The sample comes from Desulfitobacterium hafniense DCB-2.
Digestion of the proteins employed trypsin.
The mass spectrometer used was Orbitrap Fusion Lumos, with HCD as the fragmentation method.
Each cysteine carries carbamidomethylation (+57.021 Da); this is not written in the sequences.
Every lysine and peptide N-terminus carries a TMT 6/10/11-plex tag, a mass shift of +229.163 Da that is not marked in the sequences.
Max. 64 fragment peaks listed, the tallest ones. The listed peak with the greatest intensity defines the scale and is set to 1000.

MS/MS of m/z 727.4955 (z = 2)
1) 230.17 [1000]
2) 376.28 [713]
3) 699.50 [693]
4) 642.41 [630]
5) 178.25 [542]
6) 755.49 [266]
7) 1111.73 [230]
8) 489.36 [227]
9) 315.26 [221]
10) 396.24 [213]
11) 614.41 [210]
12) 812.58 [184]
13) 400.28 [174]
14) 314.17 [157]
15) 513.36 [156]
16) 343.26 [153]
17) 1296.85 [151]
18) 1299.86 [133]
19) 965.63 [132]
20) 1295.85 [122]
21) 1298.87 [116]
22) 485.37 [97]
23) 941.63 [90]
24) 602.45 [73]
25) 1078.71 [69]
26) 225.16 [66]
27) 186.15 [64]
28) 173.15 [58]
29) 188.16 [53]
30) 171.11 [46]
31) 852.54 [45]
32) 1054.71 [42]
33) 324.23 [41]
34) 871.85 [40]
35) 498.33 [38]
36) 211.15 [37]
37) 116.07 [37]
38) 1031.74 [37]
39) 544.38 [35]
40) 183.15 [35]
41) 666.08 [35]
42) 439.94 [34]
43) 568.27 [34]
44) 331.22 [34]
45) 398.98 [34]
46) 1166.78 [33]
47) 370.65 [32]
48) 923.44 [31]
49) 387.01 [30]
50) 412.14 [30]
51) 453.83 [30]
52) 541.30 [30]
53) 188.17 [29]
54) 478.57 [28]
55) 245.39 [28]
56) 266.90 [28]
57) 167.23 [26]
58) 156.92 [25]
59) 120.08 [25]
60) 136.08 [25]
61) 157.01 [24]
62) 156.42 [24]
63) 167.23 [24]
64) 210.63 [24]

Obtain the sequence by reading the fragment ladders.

The precursor appears at m/z 727.4955 with charge 2+; its neutral mass is 1452.976 Da.

y series read C-terminus first; origin at water plus a proton (19.018):
y1 376.28: +357.26 = K(+229.16)
y2 489.36: +113.08 = L/I
y3 602.45: +113.09 = L/I
y4 699.50: +97.05 = P
y5 812.58: +113.08 = L/I
y6 941.63: +129.05 = E
y7 1054.71: +113.08 = L/I
y8 1111.73: +57.02 = G
MH+ exceeds the last y ion by 342.25, corresponding to L/I with the terminal +229.16

In the b series, reading runs from the N-terminus and begins at a proton (1.007):
b1 343.26: +342.25 = L/I with the terminal +229.16
b2 400.28: +57.02 = G
b3 513.36: +113.08 = L/I
b4 642.41: +129.05 = E
b5 755.49: +113.08 = L/I
b6 852.54: +97.05 = P
b7 965.63: +113.09 = L/I
b8 1078.71: +113.08 = L/I
Last b -> MH+ - H2O (whole peptide): 357.26 = K(+229.16)

Matched peptide: IGLELPILK. Calculated mass: 1452.969 Da. The ladders do not distinguish L from I.

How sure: confident, 99%
Explained peaks:
mz,ion
376.28,y1
489.36,y2
602.45,y3
699.50,y4
812.58,y5
941.63,y6
1054.71,y7
1111.73,y8
343.26,b1
400.28,b2
513.36,b3
642.41,b4
755.49,b5
852.54,b6
965.63,b7
1078.71,b8
315.26,a1
485.37,a3
614.41,a4
171.11,int. GL
183.15,int. LP-CO
211.15,int. LP
324.23,int. LPI
230.17,intact tag